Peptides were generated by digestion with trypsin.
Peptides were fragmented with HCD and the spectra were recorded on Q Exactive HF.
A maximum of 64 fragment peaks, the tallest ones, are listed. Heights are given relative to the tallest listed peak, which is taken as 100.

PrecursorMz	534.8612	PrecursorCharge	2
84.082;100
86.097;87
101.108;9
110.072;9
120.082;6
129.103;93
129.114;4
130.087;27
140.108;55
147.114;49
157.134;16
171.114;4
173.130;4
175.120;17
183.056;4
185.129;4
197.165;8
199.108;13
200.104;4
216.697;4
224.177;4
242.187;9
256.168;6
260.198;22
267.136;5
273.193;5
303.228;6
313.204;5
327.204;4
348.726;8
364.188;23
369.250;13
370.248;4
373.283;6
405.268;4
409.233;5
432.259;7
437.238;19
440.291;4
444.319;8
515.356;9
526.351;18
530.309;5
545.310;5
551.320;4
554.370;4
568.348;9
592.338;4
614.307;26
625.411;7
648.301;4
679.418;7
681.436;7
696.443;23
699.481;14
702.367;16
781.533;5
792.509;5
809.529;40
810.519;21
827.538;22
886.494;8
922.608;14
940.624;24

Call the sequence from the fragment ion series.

Precursor: m/z 534.8612; charge: 2+; neutral mass: 1067.708 Da.

Reading from the C-terminal end, the y series starts at water plus a proton (19.018):
y1 147.114: +128.096 = K
y2 260.198: +113.084 = L/I
y3 373.283: +113.085 = L/I
y4 444.319: +71.036 = A
y5 515.356: +71.037 = A
y ion 699.481: +184.125 = maybe A + L/I; order not shown
y ion 827.538: +128.057 = Q
y ion 940.624: +113.086 = L/I
From the end of the y ladder to the whole peptide (MH+): 128.09 = K

From a start of one proton (1.007), the b ions read from the N-terminal end:
b2 242.187: +241.180 = maybe K + L/I; order not shown
b3 370.248: +128.061 = Q
b ion 554.370: +184.122 = maybe A + L/I; order not shown
b ion 625.411: +71.041 = A
b ion 696.443: +71.032 = A
b ion 809.529: +113.086 = L/I
b ion 922.608: +113.079 = L/I
Subtracting water and the last b ion from MH+: 128.10 = K

Result: KLQ(184.122 Da)AALLK, incomplete where a mass is shown. I and L are not distinguished.

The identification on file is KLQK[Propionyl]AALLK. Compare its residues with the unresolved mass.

K[Propionyl] weighs 184.121, for the gap of 184.122.
The peptide's calculated mass is 1067.707 Da.

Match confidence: 90%
Fragment ions:
84.08 → imm(K-NH3)
86.10 → imm(L/I)
101.11 → a1
129.10 → y1-H2O
130.09 → y1-NH3
147.11 → y1
157.13 → AL-CO internal
185.13 → AL internal
224.18 → b2-H2O
242.19 → b2
256.17 → K[Propionyl]A internal
260.20 → y2
313.20 → b5++
327.20 → K[Propionyl]AA internal
348.73 → b6++
369.25 → AALL internal
370.25 → b3
373.28 → y3
405.27 → b7++
440.29 → K[Propionyl]AAL internal
444.32 → y4
515.36 → y5
526.35 → precursor-NH3++
554.37 → b4
625.41 → b5
679.42 → b6-NH3
696.44 → b6
699.48 → y6
781.53 → a7
792.51 → b7-NH3
809.53 → b7
810.52 → y7-NH3
827.54 → y7
922.61 → b8
940.62 → y8